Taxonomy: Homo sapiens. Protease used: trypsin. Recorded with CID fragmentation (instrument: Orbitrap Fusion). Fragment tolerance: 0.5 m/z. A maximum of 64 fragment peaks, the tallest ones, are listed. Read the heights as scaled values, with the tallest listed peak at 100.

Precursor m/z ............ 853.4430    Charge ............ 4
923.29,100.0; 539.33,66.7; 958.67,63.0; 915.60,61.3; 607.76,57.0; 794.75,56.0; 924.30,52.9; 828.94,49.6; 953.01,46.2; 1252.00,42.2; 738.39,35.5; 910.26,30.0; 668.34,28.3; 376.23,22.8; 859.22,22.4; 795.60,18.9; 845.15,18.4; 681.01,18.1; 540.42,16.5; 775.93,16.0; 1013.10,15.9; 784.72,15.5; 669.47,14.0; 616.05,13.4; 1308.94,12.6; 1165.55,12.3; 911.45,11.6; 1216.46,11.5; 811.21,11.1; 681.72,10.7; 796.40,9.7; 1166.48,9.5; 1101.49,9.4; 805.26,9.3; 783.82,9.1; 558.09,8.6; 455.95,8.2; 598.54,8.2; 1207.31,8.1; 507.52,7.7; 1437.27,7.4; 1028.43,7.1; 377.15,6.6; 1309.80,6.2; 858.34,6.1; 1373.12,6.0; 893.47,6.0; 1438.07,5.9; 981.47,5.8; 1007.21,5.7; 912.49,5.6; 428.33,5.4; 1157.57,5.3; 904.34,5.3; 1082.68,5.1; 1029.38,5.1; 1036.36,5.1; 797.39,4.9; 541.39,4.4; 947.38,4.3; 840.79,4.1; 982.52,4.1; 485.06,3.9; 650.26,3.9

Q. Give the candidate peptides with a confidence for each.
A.
#1 (tmt)-RLLGADSATVFNIQEPEEETANQEYK(tmt): 0.99

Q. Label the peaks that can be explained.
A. {"b15++": 923.29, "y2": 539.33, "b10++": 607.76, "b13++": 794.75, "b12++": 738.39, "y3": 668.34, "y1": 376.23, "b11++": 681.01, "y2 13C": 540.42, "b19++": 1165.55, "y4": 796.40, "y11++": 783.82, "b9++": 558.09, "y5++": 455.95, "y1 13C": 377.15, "b14++": 858.34, "y5-NH3": 893.47, "y6": 981.47, "b6++": 428.33, "y7": 1082.68, "y4 13C": 797.39, "y6 13C": 982.52, "y3-H2O": 650.26}